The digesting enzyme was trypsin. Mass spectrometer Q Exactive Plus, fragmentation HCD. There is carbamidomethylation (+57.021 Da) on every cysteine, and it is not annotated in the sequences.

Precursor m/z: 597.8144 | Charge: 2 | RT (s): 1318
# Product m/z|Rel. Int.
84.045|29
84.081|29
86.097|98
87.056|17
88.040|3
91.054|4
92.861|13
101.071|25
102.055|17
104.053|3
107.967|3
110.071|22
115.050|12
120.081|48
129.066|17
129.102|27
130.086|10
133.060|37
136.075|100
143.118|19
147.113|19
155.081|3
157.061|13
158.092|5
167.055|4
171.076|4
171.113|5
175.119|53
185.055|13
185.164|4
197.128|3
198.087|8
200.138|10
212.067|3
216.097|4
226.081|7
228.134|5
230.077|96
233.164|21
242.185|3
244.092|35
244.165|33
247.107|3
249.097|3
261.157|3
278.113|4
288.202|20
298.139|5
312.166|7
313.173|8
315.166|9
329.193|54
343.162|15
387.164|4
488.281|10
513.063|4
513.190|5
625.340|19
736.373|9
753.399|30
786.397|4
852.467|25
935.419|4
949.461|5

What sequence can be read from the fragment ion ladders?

In neutral form, the 2+ precursor at m/z 597.8144 has a mass of 1193.614 Da.

We read the y series from the C-terminus, starting from water plus a proton (19.018):
y1 175.119: +156.101 = R
y2 288.202: +113.083 = L/I
y4 488.281: +200.079 = a gap, perhaps A + E
y5 625.340: +137.059 = H
y6 753.399: +128.059 = Q
y7 852.467: +99.068 = V
From the final y ion to the whole peptide (MH+): 342.15 = a gap (residues unknown)

With a proton (1.007) as the starting point, the b ladder from the N-terminus reads:
b2 230.077: +229.070 = a gap, perhaps D + N
b3 343.162: +113.085 = L/I

These singly charged ions give only part of the sequence: [229.070]LVQH[200.079]LR. Leu and Ile weigh the same, so both are written L.

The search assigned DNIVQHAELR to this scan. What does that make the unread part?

229.070 Da is DN, whose residues add up to 229.070.
200.079 Da is AE, whose residues add up to 200.080.
The whole peptide comes to 1193.615 Da, against 1193.614 measured.

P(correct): 99%
Assigned peaks:
| m/z | ion |
|---|---|
| 86.097 | L/I immonium |
| 230.077 | b2 |
| 175.119 | y1 |
| 753.399 | y6 |
| 84.045 | E-H2O immonium |
| 852.467 | y7 |
| 101.071 | Q immonium |
| 110.071 | H immonium |
| 288.202 | y2 |
| 625.340 | y5 |
| 102.055 | E immonium |
| 87.056 | N immonium |
| 343.162 | b3 |
| 488.281 | y4 |
| 736.373 | y6-NH3 |
| 315.166 | a3 |
| 313.173 | y5++ |
| 158.092 | y1-NH3 |
| 88.040 | a1 |
| 212.067 | b2-H2O |